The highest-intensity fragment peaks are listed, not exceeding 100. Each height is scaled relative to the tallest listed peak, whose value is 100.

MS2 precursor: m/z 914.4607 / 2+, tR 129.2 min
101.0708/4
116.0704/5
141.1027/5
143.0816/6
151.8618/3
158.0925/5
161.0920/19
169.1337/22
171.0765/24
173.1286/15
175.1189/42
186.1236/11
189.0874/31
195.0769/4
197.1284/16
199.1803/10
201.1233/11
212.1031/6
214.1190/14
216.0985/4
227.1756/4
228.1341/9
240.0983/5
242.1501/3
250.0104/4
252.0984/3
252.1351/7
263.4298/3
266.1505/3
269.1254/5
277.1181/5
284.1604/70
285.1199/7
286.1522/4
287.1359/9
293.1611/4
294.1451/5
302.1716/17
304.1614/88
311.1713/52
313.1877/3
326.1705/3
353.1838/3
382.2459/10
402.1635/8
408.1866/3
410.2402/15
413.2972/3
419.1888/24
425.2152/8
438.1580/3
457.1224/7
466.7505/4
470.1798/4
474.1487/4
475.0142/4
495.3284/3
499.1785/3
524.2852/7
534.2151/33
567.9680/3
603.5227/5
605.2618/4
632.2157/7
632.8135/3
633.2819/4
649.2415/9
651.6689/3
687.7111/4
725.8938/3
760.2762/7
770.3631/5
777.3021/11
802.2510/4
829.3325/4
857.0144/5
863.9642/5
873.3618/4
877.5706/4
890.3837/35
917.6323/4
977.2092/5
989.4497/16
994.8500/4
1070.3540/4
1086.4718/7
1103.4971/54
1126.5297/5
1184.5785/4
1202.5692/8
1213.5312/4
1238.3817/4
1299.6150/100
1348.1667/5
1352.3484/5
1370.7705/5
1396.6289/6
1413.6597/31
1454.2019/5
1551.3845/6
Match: TSLINPVNVIQDDDER (confidence 99%)
Modified residues: none
Chemical formula: C76H126N22O30
Calculated mass: 1826.9010 Da
Matched intensity: 78%
Bond coverage: 14 of 15
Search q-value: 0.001
From protein: Integrin alpha 9 (MGAL_10B013679, A0A8B6HJY6)
Protein positions: 487-502
Protein's organism: Mytilus galloprovincialis
Measured neutral mass: 1826.907 Da
Residues the ladder does not order: T1-S2
What each peak is:
m/z 101.0708: immonium Q
m/z 158.0925: y1-NH3
m/z 161.0920: a2
m/z 169.1337: internal PV-CO
m/z 171.0765: b2-H2O
m/z 173.1286: internal SL-CO
m/z 175.1189: y1
m/z 186.1236: internal VN-CO
m/z 189.0874: b2
m/z 197.1284: internal PV
m/z 199.1803: internal LI-CO
m/z 201.1233: internal SL
m/z 212.1031: internal NP
m/z 214.1190: internal VN
m/z 227.1756: internal LI
m/z 228.1341: internal IN
m/z 242.1501: internal IQ
m/z 284.1604: b3-H2O
m/z 286.1522: y2-H2O
m/z 287.1359: y2-NH3
m/z 302.1716: b3
m/z 304.1614: y2
m/z 311.1713: internal NPV
m/z 313.1877: internal VNV
m/z 402.1635: y3-NH3
m/z 410.2402: internal PVNV
m/z 419.1888: y3
m/z 425.2152: internal NPVN
m/z 474.1487: internal QDDD
m/z 534.2151: y4
m/z 632.2157: y5-NH3
m/z 649.2415: y5
m/z 760.2762: y6-NH3
m/z 777.3021: y6
m/z 873.3618: y7-NH3
m/z 890.3837: y7
m/z 989.4497: y8
m/z 1086.4718: y9-NH3
m/z 1103.4971: y9
m/z 1202.5692: y10
m/z 1299.6150: y11
m/z 1396.6289: y12-NH3
m/z 1413.6597: y12

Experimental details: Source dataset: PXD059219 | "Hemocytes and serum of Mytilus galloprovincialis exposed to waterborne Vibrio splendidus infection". The analysed material came from Mytilus galloprovincialis. Conditions of this sample: run type: fraction series; material: hemocytes; tmt mix: 5 control and 5 Vibrio splendidus infected pools; fraction: high pH fraction 1. Cleavage enzyme: trypsin. Instrument of acquisition: LTQ Orbitrap Elite.